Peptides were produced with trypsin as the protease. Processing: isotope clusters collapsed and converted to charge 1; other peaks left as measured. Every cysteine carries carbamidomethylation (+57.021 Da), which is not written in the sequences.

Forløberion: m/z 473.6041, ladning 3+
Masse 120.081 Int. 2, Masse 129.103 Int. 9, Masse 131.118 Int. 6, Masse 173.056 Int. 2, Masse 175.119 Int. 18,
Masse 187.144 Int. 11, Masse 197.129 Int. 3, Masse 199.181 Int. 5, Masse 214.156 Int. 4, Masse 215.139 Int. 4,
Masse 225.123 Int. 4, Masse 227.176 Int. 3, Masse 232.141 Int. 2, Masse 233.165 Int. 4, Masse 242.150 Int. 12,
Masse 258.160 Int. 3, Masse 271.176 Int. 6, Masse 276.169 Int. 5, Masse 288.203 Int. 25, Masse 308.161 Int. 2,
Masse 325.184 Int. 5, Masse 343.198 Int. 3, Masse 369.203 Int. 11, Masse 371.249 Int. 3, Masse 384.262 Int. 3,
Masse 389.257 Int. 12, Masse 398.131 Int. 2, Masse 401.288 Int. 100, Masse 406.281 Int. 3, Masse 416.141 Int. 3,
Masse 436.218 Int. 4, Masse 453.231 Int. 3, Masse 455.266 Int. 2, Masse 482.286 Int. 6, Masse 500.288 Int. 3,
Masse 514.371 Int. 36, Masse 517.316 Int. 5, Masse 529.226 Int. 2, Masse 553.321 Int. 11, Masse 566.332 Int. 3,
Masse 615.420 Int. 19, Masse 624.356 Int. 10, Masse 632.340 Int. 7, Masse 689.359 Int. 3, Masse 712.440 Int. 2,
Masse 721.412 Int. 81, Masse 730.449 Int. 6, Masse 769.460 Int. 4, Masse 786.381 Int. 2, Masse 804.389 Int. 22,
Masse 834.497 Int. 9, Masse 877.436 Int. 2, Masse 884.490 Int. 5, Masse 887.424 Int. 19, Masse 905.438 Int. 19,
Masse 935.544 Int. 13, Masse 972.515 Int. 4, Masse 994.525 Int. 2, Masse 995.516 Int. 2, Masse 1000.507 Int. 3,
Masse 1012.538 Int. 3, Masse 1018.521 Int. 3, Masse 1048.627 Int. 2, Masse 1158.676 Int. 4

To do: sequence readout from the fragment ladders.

Precursor: m/z 473.6041; charge: 3+; neutral mass: 1417.790 Da.

y-ion ladder, read starting at the C-terminus, from H2O plus a proton (19.018):
y1 175.119: +156.101 = R
y2 288.203: +113.084 = L/I
y3 401.288: +113.085 = L/I
y4 514.371: +113.083 = L/I
y5 615.420: +101.049 = T
y6 730.449: +115.029 = D
Delta mass, final y ion to intact peptide (MH+): 688.35 = a stretch of undetermined residues

We read the b series from the N-terminus, starting from a proton (1.007):
b2 276.169: +275.162 = possibly F + K
b3 389.257: +113.088 = L/I
b4 517.316: +128.059 = Q
b5 632.340: +115.024 = D
b6 689.359: +57.019 = G
b7 804.389: +115.030 = D
b8 905.438: +101.049 = T
b9 1018.521: +113.083 = L/I
What is left from the last b ion to MH+ less water: 382.27 = a stretch of undetermined residues

From these steps alone: {275.162}LQDGDTLLLR. Any L could be I.

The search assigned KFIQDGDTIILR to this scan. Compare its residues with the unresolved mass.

The gap of 275.162 is KF, calculated 275.163.
Peptide mass: 1417.793 Da (calculated).

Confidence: 99%
What each peak is: 120.081 is immonium F | 173.056 is internal DG | 175.119 is y1 | 187.144 is internal TI-CO | 197.129 is internal TI-H2O | 199.181 is internal II-CO | 214.156 is internal IQ-CO | 215.139 is internal TI | 227.176 is internal II | 242.150 is internal IQ | 258.160 is b2-H2O | 271.176 is y2-NH3 | 276.169 is b2 | 288.203 is y2 | 308.161 is b5-NH3(2+) | 371.249 is b3-H2O | 384.262 is y3-NH3 | 389.257 is b3 | 401.288 is y3 | 416.141 is internal QDGD | 500.288 is b4-NH3 | 514.371 is y4 | 517.316 is b4 | 615.420 is y5 | 632.340 is b5 | 689.359 is b6 | 712.440 is y6-H2O | 730.449 is y6 | 769.460 is y7-H2O | 786.381 is b7-H2O | 804.389 is b7 | 884.490 is y8-H2O | 887.424 is b8-H2O | 905.438 is b8 | 1000.507 is b9-H2O | 1012.538 is y9-H2O | 1018.521 is b9